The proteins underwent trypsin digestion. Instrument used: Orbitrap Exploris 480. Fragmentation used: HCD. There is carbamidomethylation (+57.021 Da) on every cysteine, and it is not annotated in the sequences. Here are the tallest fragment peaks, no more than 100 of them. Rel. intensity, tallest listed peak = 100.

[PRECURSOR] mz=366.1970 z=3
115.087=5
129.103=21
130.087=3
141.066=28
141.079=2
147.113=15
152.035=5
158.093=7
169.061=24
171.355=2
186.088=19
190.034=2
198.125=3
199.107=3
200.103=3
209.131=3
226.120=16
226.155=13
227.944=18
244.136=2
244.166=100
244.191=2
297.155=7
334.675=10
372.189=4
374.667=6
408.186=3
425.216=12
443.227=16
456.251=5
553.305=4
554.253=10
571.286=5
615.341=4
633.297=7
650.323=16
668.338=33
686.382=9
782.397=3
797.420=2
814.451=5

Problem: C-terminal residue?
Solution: K = lysine.

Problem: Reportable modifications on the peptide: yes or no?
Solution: No, none.

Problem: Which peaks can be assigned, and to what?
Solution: y(1) +K at 147.113, y(2) +P at 244.166, y(5) +QKD at 615.341, y(6) +A at 686.382, y(8)++ +PQ at 456.251, b(2) +AN at 186.088, y(1)-H2O at 129.103, y(1)-NH3 at 130.087, y(2)-H2O at 226.155, y(7)-NH3 at 797.420, b(2)-NH3 at 169.061, a(2) at 158.093, internal PQ-CO at 198.125, internal QA at 200.103, internal PQ at 226.120, internal PQA at 297.155, internal QKD at 372.189, internal PQAQ at 425.216, internal AQKD at 443.227, internal PQAQKD at 668.338

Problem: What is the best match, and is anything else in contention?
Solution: ANPQAQKDPK (0.99)

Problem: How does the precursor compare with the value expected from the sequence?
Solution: The calculated m/z comes out at 366.1964, for an error of +1.7 ppm.

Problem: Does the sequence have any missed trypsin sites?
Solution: It contains 1, located after K7.